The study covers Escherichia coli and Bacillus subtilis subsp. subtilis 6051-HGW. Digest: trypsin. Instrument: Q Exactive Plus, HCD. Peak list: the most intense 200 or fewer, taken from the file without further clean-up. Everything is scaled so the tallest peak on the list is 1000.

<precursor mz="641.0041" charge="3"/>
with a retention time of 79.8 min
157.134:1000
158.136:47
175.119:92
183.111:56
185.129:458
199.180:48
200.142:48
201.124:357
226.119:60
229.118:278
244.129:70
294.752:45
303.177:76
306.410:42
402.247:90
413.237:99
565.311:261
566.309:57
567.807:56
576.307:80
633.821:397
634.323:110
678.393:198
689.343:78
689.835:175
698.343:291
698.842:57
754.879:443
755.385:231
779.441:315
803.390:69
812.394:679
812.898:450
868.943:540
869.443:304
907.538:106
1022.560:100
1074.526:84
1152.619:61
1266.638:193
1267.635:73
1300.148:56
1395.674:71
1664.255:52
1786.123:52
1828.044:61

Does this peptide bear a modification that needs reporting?
Yes, it has deamidation on N7.

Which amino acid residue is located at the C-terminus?
Arginine, written R.

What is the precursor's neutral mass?
1919.990 Da, where the mass equals 3 times (m/z − 1.00728).

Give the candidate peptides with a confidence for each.
ALIDIEN[+0.9840]EDKTLYVQR
Estimated confidence: near certain
Next best: none

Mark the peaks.
a2: 157.13
y13(2+): 812.39
y14(2+): 868.94
b2: 185.13
y13(2+) 13C: 812.90
y12(2+): 754.88
y10(2+): 633.82
int(ID-CO): 201.12
y6: 779.44
y14(2+) 13C: 869.44
y11(2+): 698.34
int(ID): 229.12
y4: 565.31
y12(2+) 13C: 755.39
y5: 678.39
y10: 1266.64
y11-NH3(2+): 689.84
y10(2+) 13C: 634.32
y7: 907.54
y8: 1022.56
b4: 413.24
y1: 175.12
y3: 402.25
y9(2+): 576.31
y11-H2O(2+): 689.34
y2: 303.18
y10 13C: 1267.64
y11: 1395.67
int(DK): 244.13
y13-H2O(2+): 803.39
y11(2+) 13C: 698.84
a2 13C: 158.14

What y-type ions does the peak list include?
y1, y2, y3, y4, y5, y6, y7, y8, y9, y10, y11, y12, y13 and y14.

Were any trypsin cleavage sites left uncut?
The count is 1, after K10.

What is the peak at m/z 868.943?
m/z 868.943 is assigned as y14(2+), that is, the last 14 residues (IDIENEDKTLYVQR), charge 2+.